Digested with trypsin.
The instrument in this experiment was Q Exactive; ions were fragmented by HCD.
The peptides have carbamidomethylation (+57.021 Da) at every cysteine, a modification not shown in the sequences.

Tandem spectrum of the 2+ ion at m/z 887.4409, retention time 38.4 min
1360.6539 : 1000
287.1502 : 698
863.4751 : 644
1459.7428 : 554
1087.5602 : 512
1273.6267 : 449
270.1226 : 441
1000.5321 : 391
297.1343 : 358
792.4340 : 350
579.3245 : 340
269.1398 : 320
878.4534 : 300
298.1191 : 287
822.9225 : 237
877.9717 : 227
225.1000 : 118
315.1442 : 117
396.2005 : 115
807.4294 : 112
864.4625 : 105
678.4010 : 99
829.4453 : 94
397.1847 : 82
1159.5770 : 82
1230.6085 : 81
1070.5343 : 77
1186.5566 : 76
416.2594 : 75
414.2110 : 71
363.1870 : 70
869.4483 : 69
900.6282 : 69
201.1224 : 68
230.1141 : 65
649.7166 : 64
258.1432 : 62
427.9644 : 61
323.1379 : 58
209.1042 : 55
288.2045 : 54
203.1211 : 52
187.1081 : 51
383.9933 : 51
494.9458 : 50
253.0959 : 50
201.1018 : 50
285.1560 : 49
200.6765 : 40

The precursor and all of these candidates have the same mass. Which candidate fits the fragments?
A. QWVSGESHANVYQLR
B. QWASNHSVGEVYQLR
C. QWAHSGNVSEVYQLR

QWVSGESHANVYQLR, choice A.

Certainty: firm, 99%
Labelled peaks: {"1360.6539": "y12", "287.1502": "a2", "863.4751": "y7", "1459.7428": "y13", "1087.5602": "y9", "1273.6267": "y11", "1000.5321": "y8", "297.1343": "b2-H2O", "792.4340": "y6", "579.3245": "y4", "298.1191": "b2-NH3", "225.1000": "internal SH", "315.1442": "b2", "396.2005": "b3-H2O", "678.4010": "y5", "397.1847": "b3-NH3", "1070.5343": "y9-NH3", "416.2594": "y3", "414.2110": "b3", "209.1042": "internal HA", "288.2045": "y2", "187.1081": "internal VS", "285.1560": "internal ANV"}